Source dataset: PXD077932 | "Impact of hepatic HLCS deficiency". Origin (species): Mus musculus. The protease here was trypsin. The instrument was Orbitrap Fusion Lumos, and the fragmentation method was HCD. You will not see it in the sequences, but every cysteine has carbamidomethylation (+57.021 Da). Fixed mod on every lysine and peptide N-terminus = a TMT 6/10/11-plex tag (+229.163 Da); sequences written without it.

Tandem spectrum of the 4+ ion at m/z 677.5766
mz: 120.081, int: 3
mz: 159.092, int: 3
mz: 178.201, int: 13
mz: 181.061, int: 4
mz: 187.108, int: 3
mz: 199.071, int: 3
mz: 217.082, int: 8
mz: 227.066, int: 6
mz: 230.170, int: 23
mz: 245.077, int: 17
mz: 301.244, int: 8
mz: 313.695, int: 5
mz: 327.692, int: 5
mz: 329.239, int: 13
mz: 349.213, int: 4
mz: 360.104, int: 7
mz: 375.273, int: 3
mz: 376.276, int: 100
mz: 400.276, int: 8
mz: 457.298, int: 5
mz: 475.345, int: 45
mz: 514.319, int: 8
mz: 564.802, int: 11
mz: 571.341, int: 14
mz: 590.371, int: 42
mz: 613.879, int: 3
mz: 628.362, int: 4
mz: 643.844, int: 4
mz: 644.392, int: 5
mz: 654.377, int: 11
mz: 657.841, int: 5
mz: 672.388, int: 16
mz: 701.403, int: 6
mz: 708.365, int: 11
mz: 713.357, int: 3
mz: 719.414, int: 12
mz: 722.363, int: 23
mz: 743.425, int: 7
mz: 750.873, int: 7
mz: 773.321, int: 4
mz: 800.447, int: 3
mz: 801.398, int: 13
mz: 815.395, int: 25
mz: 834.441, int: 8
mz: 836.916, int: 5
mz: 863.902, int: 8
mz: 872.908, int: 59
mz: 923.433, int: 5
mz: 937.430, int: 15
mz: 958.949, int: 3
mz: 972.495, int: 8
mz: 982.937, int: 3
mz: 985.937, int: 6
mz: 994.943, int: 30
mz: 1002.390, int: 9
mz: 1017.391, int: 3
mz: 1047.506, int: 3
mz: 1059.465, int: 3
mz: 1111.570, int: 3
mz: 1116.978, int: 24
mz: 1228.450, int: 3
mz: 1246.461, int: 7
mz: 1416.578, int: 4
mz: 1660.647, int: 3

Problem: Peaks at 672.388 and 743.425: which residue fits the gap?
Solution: A difference of 71.037 is observed; it matches alanine (A), residue mass 71.037.

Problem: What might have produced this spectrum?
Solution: VAGGGTAGGDRWEGEDEDEDVK (confident)

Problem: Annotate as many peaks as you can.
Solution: 376.276 -> y1; 475.345 -> y2; 590.371 -> y3; 719.414 -> y4; 834.441 -> y5; 982.937 -> y15++; 329.239 -> b1; 400.276 -> b2; 457.298 -> b3; 514.319 -> b4; 571.341 -> b5; 672.388 -> b6; 743.425 -> b7; 800.447 -> b8; 972.495 -> b10; 564.802 -> b11++; 657.841 -> b12++; 722.363 -> b13++; 750.873 -> b14++; 815.395 -> b15++; 872.908 -> b16++; 937.430 -> b17++; 994.943 -> b18++; 1059.465 -> b19++; 1116.978 -> b20++; 701.403 -> y4-H2O; 654.377 -> b6-H2O; 1111.570 -> b11-NH3; 713.357 -> b13-H2O++; 863.902 -> b16-H2O++; 985.937 -> b18-H2O++; 301.244 -> a1; 644.392 -> a6; 217.082 -> int ED-CO; 227.066 -> int ED-H2O; 245.077 -> int ED; 360.104 -> int DED; 159.092 -> imm W; 230.170 -> cleaved tag

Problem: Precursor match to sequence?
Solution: m/z (calc) = 677.5766; error = -0.1 ppm.

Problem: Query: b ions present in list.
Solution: b1, b2, b3, b4, b5, b6, b7, b8, b10, b11, b12, b13, b14, b15, b16, b17, b18, b19 and b20.